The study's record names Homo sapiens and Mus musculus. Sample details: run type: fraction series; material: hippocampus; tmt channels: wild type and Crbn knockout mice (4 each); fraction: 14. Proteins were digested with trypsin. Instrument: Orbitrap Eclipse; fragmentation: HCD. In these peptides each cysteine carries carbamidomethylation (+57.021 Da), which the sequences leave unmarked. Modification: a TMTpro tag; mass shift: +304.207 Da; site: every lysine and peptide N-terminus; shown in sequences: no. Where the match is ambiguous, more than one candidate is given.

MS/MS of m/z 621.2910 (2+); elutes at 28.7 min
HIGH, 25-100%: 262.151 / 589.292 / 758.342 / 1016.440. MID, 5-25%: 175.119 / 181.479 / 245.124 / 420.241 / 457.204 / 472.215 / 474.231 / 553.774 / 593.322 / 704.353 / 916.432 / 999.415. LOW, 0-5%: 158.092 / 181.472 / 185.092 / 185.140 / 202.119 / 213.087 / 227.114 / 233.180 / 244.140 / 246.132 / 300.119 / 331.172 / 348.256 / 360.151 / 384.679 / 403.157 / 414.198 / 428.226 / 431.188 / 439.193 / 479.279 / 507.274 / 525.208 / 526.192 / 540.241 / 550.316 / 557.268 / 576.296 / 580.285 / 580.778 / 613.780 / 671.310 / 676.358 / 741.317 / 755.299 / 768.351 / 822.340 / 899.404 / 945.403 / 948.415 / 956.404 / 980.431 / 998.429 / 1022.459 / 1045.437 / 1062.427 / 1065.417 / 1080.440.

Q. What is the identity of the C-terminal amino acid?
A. R, arginine.

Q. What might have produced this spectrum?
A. DSNM[Oxidation]PDSR (prob. 98%)

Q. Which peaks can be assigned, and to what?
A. y1-NH3 at 158.092, y1 at 175.119, y2-H2O at 244.140, y2-NH3 at 245.124, y2 at 262.151, int PDS at 300.119, y3-NH3 at 360.151, y7-NH3²⁺ at 403.157, b1 at 420.241, y4-NH3 at 457.204, y4 at 474.231, a2 at 479.279, b2 at 507.274, y5-CH4SO at 557.268, prec-CH4SO²⁺ at 589.292, a3 at 593.322, y6-CH4SO at 671.310, b4-CH4SO at 704.353, y7-CH4SO at 758.342, b4 at 768.351, y7 at 822.340, b6-CH4SO at 916.432, b6 at 980.431